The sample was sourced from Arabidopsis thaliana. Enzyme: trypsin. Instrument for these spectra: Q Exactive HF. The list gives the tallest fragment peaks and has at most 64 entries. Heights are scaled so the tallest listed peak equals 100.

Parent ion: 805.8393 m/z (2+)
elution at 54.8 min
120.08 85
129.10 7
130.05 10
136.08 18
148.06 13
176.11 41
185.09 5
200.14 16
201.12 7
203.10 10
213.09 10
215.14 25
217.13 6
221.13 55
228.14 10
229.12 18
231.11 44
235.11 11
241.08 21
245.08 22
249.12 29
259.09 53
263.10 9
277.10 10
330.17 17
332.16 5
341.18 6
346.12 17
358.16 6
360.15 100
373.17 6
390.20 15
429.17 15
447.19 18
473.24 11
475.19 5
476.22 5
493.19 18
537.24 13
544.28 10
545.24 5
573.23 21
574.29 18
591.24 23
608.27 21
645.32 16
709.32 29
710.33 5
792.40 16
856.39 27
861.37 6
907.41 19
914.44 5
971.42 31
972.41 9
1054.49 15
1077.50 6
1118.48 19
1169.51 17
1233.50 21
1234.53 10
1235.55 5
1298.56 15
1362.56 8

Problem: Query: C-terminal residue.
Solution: Lysine (K).

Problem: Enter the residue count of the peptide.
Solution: Residues: 13.

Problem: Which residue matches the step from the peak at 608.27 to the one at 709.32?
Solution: The interval measures 101.05 and matches threonine (T), residue mass 101.05.

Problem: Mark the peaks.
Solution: 390.20 y3, 537.24 y4, 608.27 y5, 709.32 y6, 856.39 y7, 971.42 y8, 1118.48 y9, 1233.50 y10, 1362.56 y11, 249.12 b2, 493.19 b4, 129.10 y1-H2O, 373.17 y3-NH3, 473.24 y4-CH4SO, 544.28 y5-CH4SO, 591.24 y5-NH3, 645.32 y6-CH4SO, 792.40 y7-CH4SO, 907.41 y8-CH4SO, 1169.51 y10-CH4SO, 1298.56 y11-CH4SO, 231.11 b2-H2O, 360.15 b3-H2O, 475.19 b4-H2O, 221.13 a2, 235.11 internal DF-CO, 245.08 internal ED, 263.10 internal DF, 346.12 internal TED, 120.08 immonium F

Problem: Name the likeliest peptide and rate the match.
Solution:
1. FTEDFDFTAM(ox)NEK (prob. 0.99)

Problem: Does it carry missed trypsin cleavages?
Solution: Count: 0.

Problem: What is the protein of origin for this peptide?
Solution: Protein decapping 5 (DCP5, Q9C658), residues 461 to 473 (shared; other genes: 1).

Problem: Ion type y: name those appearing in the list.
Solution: y3, y4, y5, y6, y7, y8, y9, y10 and y11.